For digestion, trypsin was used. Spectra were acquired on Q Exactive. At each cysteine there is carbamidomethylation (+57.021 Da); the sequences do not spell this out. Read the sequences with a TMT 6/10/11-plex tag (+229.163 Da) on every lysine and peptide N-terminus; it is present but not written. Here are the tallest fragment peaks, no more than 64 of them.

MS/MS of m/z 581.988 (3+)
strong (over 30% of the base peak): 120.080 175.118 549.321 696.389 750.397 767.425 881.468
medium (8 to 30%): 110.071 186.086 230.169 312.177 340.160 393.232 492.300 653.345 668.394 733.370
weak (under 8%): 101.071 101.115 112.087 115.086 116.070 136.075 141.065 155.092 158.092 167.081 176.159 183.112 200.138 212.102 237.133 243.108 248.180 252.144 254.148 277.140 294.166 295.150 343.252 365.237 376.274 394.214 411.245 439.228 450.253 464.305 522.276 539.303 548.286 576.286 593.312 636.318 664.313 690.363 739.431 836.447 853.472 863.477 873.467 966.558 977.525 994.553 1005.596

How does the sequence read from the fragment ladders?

The precursor at m/z 581.988 with charge 3+ has a neutral mass of 1742.942 Da.

y series | from C-terminus | start H2O + H+ (19.018):
y1 175.118: +156.100 = R
y2 312.177: +137.059 = H
y3 411.245: +99.068 = V
y4 539.303: +128.058 = Q
y5 653.345: +114.042 = N
y6 750.397: +97.052 = P
y7 863.477: +113.080 = L/I
y8 977.525: +114.048 = N
Last y ion to whole peptide (MH+): 766.42 = an unread stretch

Stepping through the b ions from the N-terminus, beginning from a proton (1.007):
b1 393.232: +392.225 = Y with the terminal +229.16
b2 492.300: +99.068 = V
b3 549.321: +57.021 = G
b4 696.389: +147.068 = F
b5 767.425: +71.036 = A
b6 881.468: +114.043 = N
b7 994.553: +113.085 = L/I

So the match is YVGFANLPNQVHR, and its mass works out to 1742.942 Da. The steps do not tell L from I, so the letters chosen there are not shown by the ladders.

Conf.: 99%
Peaks accounted for: 175.12 (y1) | 312.18 (y2) | 411.25 (y3) | 539.30 (y4) | 653.35 (y5) | 750.40 (y6) | 863.48 (y7) | 977.53 (y8) | 393.23 (b1) | 492.30 (b2) | 549.32 (b3) | 696.39 (b4) | 767.43 (b5) | 881.47 (b6) | 994.55 (b7) | 158.09 (y1-NH3) | 294.17 (y2-H2O) | 295.15 (y2-NH3) | 394.21 (y3-NH3) | 522.28 (y4-NH3) | 636.32 (y5-NH3) | 733.37 (y6-NH3) | 365.24 (a1) | 464.31 (a2) | 668.39 (a4) | 739.43 (a5) | 853.47 (a6) | 966.56 (a7) | 186.09 (internal AN) | 212.10 (internal PN) | 237.13 (internal VH) | 243.11 (internal NQ) | 340.16 (internal PNQ) | 439.23 (internal NLPN) | 576.29 (internal PNQVH) | 101.07 (Imm-Q) | 110.07 (Imm-H) | 112.09 (Imm-R-NH3) | 120.08 (Imm-F) | 136.08 (Imm-Y) | 230.17 (whole tag)